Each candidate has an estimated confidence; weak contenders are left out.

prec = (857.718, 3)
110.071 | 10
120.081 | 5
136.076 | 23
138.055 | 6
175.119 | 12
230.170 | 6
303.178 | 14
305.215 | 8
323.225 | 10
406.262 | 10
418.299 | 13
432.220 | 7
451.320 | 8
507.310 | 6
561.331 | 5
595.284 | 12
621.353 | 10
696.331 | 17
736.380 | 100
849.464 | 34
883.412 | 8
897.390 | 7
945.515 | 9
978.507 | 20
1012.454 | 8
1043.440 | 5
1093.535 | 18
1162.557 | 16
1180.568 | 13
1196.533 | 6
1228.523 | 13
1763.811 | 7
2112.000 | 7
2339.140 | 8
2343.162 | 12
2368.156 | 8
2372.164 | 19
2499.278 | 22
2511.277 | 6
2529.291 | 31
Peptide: (+304.21)-TTNDLEDSYGQEW(+31.99)TYEQR (prob. 85%)
Modified residues: a TMTpro tag on the N-terminus and dioxidation on W13 | Molecular formula: C103[13C]7H160N26[15N]2O43 | Backbone bonds with an ion: 15 of 17 | Order not fixed by the main ion series: G10-Q11, E12-W13
Peaks accounted for: 136.08 imm. Y, 175.12 y1, 303.18 y2, 305.22 cleaved tag, 406.26 b1, 432.22 y3, 507.31 b2, 595.28 y4, 621.35 b3, 696.33 y5, 736.38 b4, 849.46 b5, 978.51 b6, 1043.44 y7, 1093.54 b7, 1162.56 b8-H2O, 1180.57 b8, 1228.52 y9

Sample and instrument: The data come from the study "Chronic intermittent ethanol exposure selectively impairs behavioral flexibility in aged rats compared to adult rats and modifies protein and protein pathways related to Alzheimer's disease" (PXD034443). The biological material was derived from Rattus norvegicus. Conditions of this sample: material: hippocampus; time: young adult (8 weeks old at start); tmt mix: ethanol gavage and water gavage rats; fraction: 5. Protease used: trypsin. Measurements were performed with Q Exactive HF as the instrument.